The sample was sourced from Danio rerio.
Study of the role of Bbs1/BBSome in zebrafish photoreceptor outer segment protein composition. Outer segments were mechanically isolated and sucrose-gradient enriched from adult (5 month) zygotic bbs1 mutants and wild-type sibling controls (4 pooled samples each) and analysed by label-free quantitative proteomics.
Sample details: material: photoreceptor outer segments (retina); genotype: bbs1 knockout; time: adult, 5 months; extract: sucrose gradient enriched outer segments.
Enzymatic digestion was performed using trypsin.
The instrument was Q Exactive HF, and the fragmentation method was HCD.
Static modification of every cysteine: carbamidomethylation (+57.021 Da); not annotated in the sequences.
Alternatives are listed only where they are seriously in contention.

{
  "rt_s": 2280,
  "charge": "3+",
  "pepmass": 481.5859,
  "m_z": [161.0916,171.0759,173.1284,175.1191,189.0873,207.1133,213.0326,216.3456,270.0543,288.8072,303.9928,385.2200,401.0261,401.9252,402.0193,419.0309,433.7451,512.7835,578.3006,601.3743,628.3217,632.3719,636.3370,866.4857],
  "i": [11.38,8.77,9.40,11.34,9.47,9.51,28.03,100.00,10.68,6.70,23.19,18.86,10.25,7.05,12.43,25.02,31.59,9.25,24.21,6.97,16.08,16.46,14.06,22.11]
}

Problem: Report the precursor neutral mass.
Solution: Neutral mass = 3 × (m/z − 1.00728) = 1441.736 Da.

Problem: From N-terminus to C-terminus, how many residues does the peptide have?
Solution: 14 residues long.

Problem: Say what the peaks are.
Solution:
- a2, 161.0916
- b2-H2O, 171.0759
- y1, 175.1191
- b2, 189.0873
- y7^2+, 385.2200
- y8^2+, 433.7451
- y10^2+, 512.7835
- y11^2+, 578.3006
- y6, 632.3719
- y8, 866.4857

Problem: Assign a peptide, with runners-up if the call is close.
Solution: STVMSAPHSSLAVR
Confidence: 99%

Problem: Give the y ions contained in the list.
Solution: y1, y6, y7, y8, y10 and y11.

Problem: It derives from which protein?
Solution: VAMP (vesicle-associated membrane protein)-associated protein B and C (vapb, Q6P2B0), residues 201 to 214.

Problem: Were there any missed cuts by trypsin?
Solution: Missed sites: 0.